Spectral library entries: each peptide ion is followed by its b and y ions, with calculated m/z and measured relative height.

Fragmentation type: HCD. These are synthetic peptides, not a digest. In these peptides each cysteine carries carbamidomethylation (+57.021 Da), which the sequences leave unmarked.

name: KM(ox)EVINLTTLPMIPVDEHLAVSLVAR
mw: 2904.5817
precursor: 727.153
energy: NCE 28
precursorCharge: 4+
mzs: [1518.864, 1405.780, 1308.727, 1209.659, 1159.639, 1094.632, 1046.555, 1031.572, 981.048, 965.589, 945.507, 930.524, 873.982, 844.460, 828.530, 825.456, 759.936, 731.376, 715.446, 703.394, 693.360, 654.867, 644.409, 628.850, 620.685, 617.333, 605.333, 582.991, 580.323, 547.819, 545.341, 523.781, 504.249, 483.298, 473.257, 469.265, 458.309, 422.733, 366.191, 345.224, 246.156, 175.119]
intensities: [1, 15, 1, 2, 7, 2, 9, 1, 4, 3, 3, 4, 100, 9, 3, 6, 17, 14, 6, 69, 1, 1, 3, 1, 4, 5, 2, 35, 1, 3, 4, 2, 3, 9, 6, 2, 1, 10, 3, 1, 1, 2]
ion: ["y(14)", "y(13)", "y(12)", "y(11)", "b(10)", "y(10)", "b(9)", "y(19)++", "y(18)++", "y(9)", "b(8)", "y(17)++", "y(16)++", "b(7)", "y(8)", "y(15)++", "y(14)++", "b(6)", "y(7)", "y(13)++", "b(18)+++", "y(12)++", "y(6)", "b(11)++", "y(17)+++", "b(5)", "y(11)++", "y(16)+++", "b(10)++", "y(10)++", "y(5)", "b(9)++", "b(4)", "y(9)++", "b(8)++", "y(13)+++", "y(4)", "b(7)++", "b(6)++", "y(3)", "y(2)", "y(1)"]

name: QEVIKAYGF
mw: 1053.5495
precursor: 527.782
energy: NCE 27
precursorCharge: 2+
mzs: [926.498, 889.478, 832.456, 797.456, 698.387, 669.393, 598.356, 585.303, 470.261, 457.208, 445.243, 416.732, 399.231, 386.171, 357.177, 349.697, 258.108, 223.108, 166.086]
intensities: [6, 2, 4, 48, 71, 2, 1, 100, 3, 7, 10, 1, 14, 14, 12, 4, 29, 62, 53]
ion: ["y(8)", "b(8)", "b(7)", "y(7)", "y(6)", "b(6)", "b(5)", "y(5)", "b(4)", "y(4)", "b(8)++", "b(7)++", "y(7)++", "y(3)", "b(3)", "y(6)++", "b(2)", "y(2)", "y(1)"]

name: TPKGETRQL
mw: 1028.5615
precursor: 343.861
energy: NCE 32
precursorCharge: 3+
mzs: [831.468, 703.373, 646.352, 517.309, 385.711, 384.224, 132.102]
intensities: [40, 100, 6, 40, 8, 6, 14]
ion: ["y(7)", "y(6)", "y(5)", "y(4)", "b(7)++", "b(4)", "y(1)"]

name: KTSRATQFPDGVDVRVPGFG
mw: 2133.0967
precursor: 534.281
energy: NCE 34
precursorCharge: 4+
mzs: [956.505, 920.495, 879.468, 846.447, 773.426, 731.420, 702.349, 644.836, 638.006, 632.352, 595.302, 586.648, 566.791, 553.625, 544.320, 501.772, 476.250, 473.261, 460.751, 423.727, 387.217, 377.182, 280.129, 230.150, 223.108, 159.095]
intensities: [21, 42, 8, 70, 27, 20, 24, 10, 74, 57, 70, 14, 33, 22, 6, 3, 6, 4, 100, 8, 36, 34, 5, 3, 60, 7]
ion: ["b(18)++", "b(8)", "b(16)++", "y(8)", "b(7)", "y(7)", "b(13)++", "b(12)++", "b(18)+++", "y(6)", "b(11)++", "b(16)+++", "b(10)++", "b(15)+++", "b(5)", "y(10)++", "y(5)", "y(9)++", "b(8)++", "y(8)++", "b(7)++", "y(4)", "y(3)", "b(2)", "y(2)", "b(3)++"]